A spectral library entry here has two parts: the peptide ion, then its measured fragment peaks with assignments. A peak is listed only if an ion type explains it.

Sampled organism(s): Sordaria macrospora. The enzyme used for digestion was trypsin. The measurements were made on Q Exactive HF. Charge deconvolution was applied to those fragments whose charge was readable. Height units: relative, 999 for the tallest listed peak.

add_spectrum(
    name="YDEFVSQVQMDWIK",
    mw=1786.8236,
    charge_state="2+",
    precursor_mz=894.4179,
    x=np.array([129.103, 130.087, 136.076, 147.113, 159.092, 198.087, 216.099, 219.150, 228.134, 245.077, 247.144, 249.125, 251.103, 260.198, 277.119, 279.098, 302.113, 315.167, 375.134, 380.143, 390.129, 392.145, 408.141, 446.279, 463.222, 474.201, 527.215, 555.211, 561.303, 692.343, 803.381, 820.397, 919.469, 1047.521, 1134.563, 1233.619, 1380.691]),
    int=np.array([205, 153, 895, 252, 162, 36, 184, 159, 101, 345, 42, 193, 384, 120, 325, 999, 47, 46, 65, 75, 52, 365, 827, 194, 35, 35, 68, 240, 174, 110, 66, 194, 198, 35, 651, 156, 37]),
    assignment=["y1-H2O", "y1-NH3", "immonium Y", "y1", "immonium W", "int. SQ-H2O", "int. SQ", "int. FV-CO", "int. QV", "int. DE", "int. FV", "int. EF-CO", "a2", "y2", "int. EF", "b2", "int. DW", "int. VSQ", "int. QMD", "a3", "b3-H2O", "int. DEF", "b3", "y3", "int. EFVS", "int. VQMD", "a4", "b4", "y4", "y5", "y6-NH3", "y6", "y7", "y8", "y9", "y10", "y11"]
)
Confidence: 99%

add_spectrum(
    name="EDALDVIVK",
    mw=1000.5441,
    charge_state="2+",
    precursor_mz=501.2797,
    x=np.array([129.103, 130.087, 147.113, 185.164, 213.159, 215.102, 227.066, 228.172, 246.182, 328.187, 359.266, 458.333, 573.362, 686.449, 757.486]),
    int=np.array([429, 463, 804, 92, 102, 146, 312, 132, 692, 357, 144, 99, 999, 120, 114]),
    assignment=["y1-H2O", "y1-NH3", "y1", "int. VI-CO", "int. VI", "int. DV", "b2-H2O", "y2-H2O", "y2", "int. LDV", "y3", "y4", "y5", "y6", "y7"]
)
Confidence: 99%

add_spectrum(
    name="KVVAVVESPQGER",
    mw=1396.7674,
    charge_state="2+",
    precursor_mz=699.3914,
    x=np.array([175.120, 228.171, 270.180, 309.228, 327.239, 497.345, 673.326, 802.365, 901.438, 1000.500, 1071.532, 1170.617, 1269.658]),
    int=np.array([354, 248, 236, 181, 220, 259, 302, 341, 999, 319, 356, 430, 205]),
    assignment=["y1", "b2", "int. VVA", "b3-H2O", "b3", "b5", "y6", "y7", "y8", "y9", "y10", "y11", "y12"]
)
Confidence: 99%